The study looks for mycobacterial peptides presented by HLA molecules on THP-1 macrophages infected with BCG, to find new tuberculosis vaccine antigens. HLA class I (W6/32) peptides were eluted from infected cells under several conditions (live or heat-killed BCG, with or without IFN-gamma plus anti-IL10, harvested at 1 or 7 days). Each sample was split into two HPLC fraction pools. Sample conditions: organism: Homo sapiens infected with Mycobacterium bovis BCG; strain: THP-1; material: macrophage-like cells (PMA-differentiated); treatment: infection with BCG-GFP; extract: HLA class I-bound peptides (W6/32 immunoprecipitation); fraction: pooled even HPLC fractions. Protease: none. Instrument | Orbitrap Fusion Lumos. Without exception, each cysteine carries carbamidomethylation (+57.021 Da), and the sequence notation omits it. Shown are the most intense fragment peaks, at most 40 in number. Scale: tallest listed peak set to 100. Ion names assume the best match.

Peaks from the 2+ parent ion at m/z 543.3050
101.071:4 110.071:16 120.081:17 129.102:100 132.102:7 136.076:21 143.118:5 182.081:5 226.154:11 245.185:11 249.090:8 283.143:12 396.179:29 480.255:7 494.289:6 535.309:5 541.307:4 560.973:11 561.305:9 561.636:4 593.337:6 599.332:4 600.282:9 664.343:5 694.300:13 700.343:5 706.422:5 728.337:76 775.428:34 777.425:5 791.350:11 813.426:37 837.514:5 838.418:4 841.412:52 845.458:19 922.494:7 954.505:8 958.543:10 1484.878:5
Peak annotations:
y1 132.10
y2 245.19
y7 837.51
b2 249.09
b5 600.28
b6 728.34
b7 841.41
b8 954.51
y6-H2O 706.42
b6-CH4SO 664.34
b7-CH4SO 777.43
a6 700.34
a7 813.43
internal-ITHQ 480.26
immonium Q 101.07
immonium H 110.07
Proposed sequence: TM[+15.9949]ITHQILL [confident]
Molecular formula: C48H84N12O14S
Calculated monoisotopic mass: 1084.5951 Da
Explained intensity: 42%
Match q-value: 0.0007
Stretches of unproven order: T1-M2, I3-H5